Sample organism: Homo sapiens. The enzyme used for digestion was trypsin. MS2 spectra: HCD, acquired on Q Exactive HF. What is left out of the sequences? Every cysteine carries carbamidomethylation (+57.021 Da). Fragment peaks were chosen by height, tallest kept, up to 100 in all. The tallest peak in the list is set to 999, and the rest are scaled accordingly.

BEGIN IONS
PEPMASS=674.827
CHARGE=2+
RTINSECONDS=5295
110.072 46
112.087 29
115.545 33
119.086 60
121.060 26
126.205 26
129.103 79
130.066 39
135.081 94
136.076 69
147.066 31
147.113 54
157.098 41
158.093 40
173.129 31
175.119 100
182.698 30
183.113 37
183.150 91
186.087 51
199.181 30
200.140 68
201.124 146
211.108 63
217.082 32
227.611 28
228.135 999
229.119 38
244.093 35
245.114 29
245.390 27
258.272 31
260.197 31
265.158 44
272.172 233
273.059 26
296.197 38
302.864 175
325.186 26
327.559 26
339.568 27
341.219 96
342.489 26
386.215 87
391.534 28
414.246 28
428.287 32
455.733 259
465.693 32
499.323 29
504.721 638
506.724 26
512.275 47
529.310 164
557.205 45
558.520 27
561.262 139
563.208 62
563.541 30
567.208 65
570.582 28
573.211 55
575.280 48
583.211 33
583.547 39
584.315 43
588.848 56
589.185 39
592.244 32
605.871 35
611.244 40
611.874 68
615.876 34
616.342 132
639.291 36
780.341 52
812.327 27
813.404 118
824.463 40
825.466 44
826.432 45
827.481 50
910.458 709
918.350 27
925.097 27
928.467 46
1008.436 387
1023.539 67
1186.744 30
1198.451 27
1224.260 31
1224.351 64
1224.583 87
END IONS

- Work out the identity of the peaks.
  112.087 [immonium R-NH3], 158.093 [y1-NH3], 175.119 [y1], 200.140 [a2], 211.108 [b2-NH3], 228.135 [b2], 272.172 [y2], 325.186 [int NIP], 341.219 [b3], 386.215 [y3], 455.733 [y8-H3PO4++], 504.721 [y8++], 512.275 [y9-H3PO4++], 561.262 [y9++], 780.341 [y6], 813.404 [y7-H3PO4], 910.458 [y8-H3PO4], 1008.436 [y8], 1023.539 [y9-H3PO4]

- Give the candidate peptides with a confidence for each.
  LNIPMS[+79.9663]QVNPR [99%]

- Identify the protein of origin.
  Sodium/potassium-transporting ATPase subunit alpha-2 (ATP1A2, P50993), residues 645 to 655.

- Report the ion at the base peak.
  The peak at m/z 228.135 comes from b2, that is, the first 2 residues (LN), charge 1+.